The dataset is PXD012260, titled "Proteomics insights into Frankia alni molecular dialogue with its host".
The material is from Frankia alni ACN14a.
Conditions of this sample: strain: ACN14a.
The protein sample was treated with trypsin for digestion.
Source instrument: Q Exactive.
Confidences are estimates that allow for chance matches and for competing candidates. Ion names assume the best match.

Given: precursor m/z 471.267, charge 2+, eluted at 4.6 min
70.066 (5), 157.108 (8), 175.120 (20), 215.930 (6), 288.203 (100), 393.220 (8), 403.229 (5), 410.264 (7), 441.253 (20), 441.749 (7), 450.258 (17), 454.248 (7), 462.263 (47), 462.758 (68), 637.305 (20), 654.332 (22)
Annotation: [(175.120, "y1 +R"), (288.203, "y2 +L"), (403.229, "y3 +D"), (410.264, "b3 +PRR"), (654.332, "b5 +ED"), (157.108, "y1-18"), (637.305, "b5-17"), (462.263, "prec-18^2"), (462.758, "prec-17^2"), (70.066, "immonium P")]
Candidate sequences:
#1 PRREDLR	good
Elemental formula: C38H68N16O12 | Monoisotopic mass: 940.5203 Da | Explained intensity: 82% | Organism: Frankia alni | Precursor neutral mass: 940.519 Da | Order not shown by the fragments: P1-R3